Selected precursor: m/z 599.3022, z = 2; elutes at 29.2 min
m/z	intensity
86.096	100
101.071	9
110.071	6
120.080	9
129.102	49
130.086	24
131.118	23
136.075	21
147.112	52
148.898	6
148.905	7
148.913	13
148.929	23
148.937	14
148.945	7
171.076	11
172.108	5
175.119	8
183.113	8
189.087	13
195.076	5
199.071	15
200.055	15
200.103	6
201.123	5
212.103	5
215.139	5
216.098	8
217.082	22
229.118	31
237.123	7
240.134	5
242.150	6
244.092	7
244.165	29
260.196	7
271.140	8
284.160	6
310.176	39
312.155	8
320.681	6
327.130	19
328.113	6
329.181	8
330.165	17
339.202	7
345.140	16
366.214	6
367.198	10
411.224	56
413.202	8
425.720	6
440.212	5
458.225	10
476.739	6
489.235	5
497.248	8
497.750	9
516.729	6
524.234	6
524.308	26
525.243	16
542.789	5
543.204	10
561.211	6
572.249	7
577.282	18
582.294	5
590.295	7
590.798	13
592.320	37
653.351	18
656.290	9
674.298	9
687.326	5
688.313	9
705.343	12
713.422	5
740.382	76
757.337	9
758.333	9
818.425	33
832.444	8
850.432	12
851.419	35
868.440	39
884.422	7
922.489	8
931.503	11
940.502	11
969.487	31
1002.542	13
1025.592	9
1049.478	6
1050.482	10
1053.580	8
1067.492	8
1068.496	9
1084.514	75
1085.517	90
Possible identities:
1) LDTQSEITYK - almost certain, 99%
Modified residues: none
Error: -2.2 ppm
Bonds covered: 9 of 9
Residues whose order the peaks leave open: none
Explained peaks: {"immonium L/I": 86.096, "immonium Q": 101.071, "y1-H2O": 129.102, "y1-NH3": 130.086, "immonium Y": 136.075, "y1": 147.112, "internal-DT-CO": 189.087, "internal-DT-H2O": 199.071, "a2": 201.123, "internal-IT": 215.139, "internal-QS": 216.098, "internal-DT": 217.082, "b2": 229.118, "y2": 310.176, "b3-H2O": 312.155, "internal-DTQ-H2O": 327.130, "b3": 330.165, "internal-DTQ": 345.140, "y3": 411.224, "y7-H2O++": 425.720, "b4-H2O": 440.212, "b4": 458.225, "y8-NH3++": 476.739, "y4": 524.308, "prec-H2O++": 590.295, "y5": 653.351, "b6-H2O": 656.290, "b6": 674.298, "y6": 740.382, "y7-H2O": 850.432, "y7-NH3": 851.419, "y7": 868.440, "y8": 969.487, "y9-NH3": 1067.492, "y9-NH3 isotope": 1068.496, "y9": 1084.514, "y9 isotope": 1085.517}

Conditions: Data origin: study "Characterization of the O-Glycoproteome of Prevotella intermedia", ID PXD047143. Sample source (organism): Prevotella intermedia ATCC 25611 = DSM 20706. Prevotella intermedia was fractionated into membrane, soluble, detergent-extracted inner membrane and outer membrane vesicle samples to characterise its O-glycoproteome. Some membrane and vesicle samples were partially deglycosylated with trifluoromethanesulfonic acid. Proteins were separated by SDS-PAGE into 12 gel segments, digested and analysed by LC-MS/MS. Sample conditions: strain: ATCC 25611. enzyme=trypsin. Measured on Orbitrap Fusion Lumos.